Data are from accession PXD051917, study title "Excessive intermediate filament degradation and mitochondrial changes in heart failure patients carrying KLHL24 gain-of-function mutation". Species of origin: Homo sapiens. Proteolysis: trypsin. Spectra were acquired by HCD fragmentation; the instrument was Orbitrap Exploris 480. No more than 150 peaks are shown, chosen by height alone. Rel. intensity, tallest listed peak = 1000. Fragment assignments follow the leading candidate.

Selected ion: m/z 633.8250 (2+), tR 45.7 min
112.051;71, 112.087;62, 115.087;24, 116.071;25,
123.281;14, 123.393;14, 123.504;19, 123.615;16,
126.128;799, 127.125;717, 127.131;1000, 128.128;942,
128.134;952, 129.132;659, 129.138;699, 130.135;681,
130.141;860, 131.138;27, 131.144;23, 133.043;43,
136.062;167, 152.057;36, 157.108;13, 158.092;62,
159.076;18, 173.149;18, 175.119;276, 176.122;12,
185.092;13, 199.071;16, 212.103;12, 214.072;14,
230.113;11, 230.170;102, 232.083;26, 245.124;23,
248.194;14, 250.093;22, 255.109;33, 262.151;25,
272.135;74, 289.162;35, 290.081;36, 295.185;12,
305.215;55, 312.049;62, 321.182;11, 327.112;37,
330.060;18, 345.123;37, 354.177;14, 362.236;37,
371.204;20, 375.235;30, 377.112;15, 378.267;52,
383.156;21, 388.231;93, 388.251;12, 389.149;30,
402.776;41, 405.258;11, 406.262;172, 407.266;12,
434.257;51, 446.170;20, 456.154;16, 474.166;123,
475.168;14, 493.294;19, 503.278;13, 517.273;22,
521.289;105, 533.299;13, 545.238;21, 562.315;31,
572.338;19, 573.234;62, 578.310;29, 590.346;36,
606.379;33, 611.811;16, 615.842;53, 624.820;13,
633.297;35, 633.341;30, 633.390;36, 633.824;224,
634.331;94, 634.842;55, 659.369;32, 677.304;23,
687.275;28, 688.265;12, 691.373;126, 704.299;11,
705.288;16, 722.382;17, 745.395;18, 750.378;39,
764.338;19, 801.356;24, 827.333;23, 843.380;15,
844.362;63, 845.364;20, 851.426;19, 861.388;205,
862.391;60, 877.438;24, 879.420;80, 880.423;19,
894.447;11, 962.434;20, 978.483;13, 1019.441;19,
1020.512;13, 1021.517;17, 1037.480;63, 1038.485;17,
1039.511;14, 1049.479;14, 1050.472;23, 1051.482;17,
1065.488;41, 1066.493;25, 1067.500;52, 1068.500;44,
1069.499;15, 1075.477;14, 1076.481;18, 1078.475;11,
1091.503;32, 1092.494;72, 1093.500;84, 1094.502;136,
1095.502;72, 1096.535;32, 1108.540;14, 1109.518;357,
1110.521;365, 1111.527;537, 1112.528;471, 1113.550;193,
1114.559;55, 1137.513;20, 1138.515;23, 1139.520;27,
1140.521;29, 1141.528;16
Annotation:
imm R-NH3	112.087
tag reporter	126.128
tag reporter	127.125
tag reporter	127.131
tag reporter	128.128
tag reporter	128.134
tag reporter	129.132
tag reporter	129.138
tag reporter	130.135
tag reporter	130.141
tag reporter	131.138
tag reporter	131.144
imm C(cam)	133.043
y1-H2O+	157.108
y1-NH3+	158.092
y1+	175.119
y1+ M+1	176.122
y2-NH3+	272.135
y2+	289.162
intact tag	305.215
internal-PSC(+57.02)-H2O	327.112
internal-PSC(+57.02)	345.123
y3-NH3+	371.204
internal-SC(+57.02)E	377.112
a1+	378.267
y3+	388.231
internal-C(+57.02)EV	389.149
b1+	406.262
b1+ M+1	407.266
internal-PSC(+57.02)E	474.166
internal-PSC(+57.02)E M+1	475.168
y4+	517.273
b3-H2O+	572.338
internal-PSC(+57.02)EV	573.234
b3+	590.346
prec-H2O++	624.820
prec++	633.824
prec++ M+1	634.331
y5+	677.304
internal-PSC(+57.02)EVN	687.275
a4+	722.382
b4+	750.378
y6+	764.338
y7-H2O+	843.380
y7-NH3+	844.362
y7-NH3+ M+1	845.364
a5+	851.426
y7+	861.388
y7+ M+1	862.391
b5+	879.420
b5+ M+1	880.423
b6+	978.483
Top candidate: (+304.21)-TPSC(+57.02)EVNR
Reliability: 99%
PTMs: a TMTpro tag on the N-terminus and carbamidomethylation on C4
Calculated mass: 1265.6359 Da
Share of listed intensity explained: 66%
Protein match: Histone-lysine N-methyltransferase NSD2 (NSD2, O96028)
Residues: 35-42